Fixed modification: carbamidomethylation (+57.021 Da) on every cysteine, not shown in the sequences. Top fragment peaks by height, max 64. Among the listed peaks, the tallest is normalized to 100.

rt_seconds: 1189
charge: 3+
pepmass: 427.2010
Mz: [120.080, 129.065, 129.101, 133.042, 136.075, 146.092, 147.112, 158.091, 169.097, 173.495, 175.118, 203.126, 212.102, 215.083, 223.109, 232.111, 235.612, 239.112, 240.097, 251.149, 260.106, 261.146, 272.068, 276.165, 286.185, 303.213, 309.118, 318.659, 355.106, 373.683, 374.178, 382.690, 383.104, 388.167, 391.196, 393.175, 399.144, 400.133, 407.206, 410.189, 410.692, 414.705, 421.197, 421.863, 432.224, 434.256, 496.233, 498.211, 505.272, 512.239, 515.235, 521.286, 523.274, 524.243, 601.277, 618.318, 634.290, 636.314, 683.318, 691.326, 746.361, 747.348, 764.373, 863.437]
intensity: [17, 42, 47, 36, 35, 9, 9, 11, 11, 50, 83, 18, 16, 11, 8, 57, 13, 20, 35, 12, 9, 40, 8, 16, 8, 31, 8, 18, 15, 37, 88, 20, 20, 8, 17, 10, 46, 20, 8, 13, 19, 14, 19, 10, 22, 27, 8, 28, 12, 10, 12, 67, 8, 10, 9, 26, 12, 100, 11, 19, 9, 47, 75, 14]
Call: QQCVQDSMKR - near certain, 99%
Modified residues: only the fixed ones
Formula: C49H86N18O18S2
Theoretical neutral mass: 1278.5809 Da
Intensity explained: 63%
Bond coverage: 8 of 9
Protein: E3 ubiquitin/ISG15 ligase TRIM25 (Trim25, Q61510)
Protein positions: 226-235
Protein's organism: Mus musculus
Neutral mass: 1278.581 Da
Residues the ladder does not order: none
Peak annotations: 133.042 (imm. C(cam)) | 158.091 (y1-17) | 175.118 (y1) | 232.111 (CV-28 internal) | 239.112 (b2-18) | 240.097 (b2-17) | 260.106 (CV internal) | 261.146 (y4(2+)) | 286.185 (y2-17) | 303.213 (y2) | 318.659 (y5(2+)) | 373.683 (y6-18(2+)) | 374.178 (y6-17(2+)) | 382.690 (y6(2+)) | 388.167 (QCV internal) | 399.144 (b3-18) | 400.133 (b3-17) | 421.197 (precursor-18(3+)) | 432.224 (y7(2+)) | 434.256 (y3) | 498.211 (b4-18) | 512.239 (y8(2+)) | 521.286 (y4) | 636.314 (y5) | 746.361 (y6-18) | 747.348 (y6-17) | 764.373 (y6) | 863.437 (y7)

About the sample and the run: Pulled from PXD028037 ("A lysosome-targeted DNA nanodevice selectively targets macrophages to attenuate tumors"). Origin (species): Mus musculus. Digestion enzyme: trypsin. Instrument and fragmentation method: Orbitrap Fusion Lumos, HCD.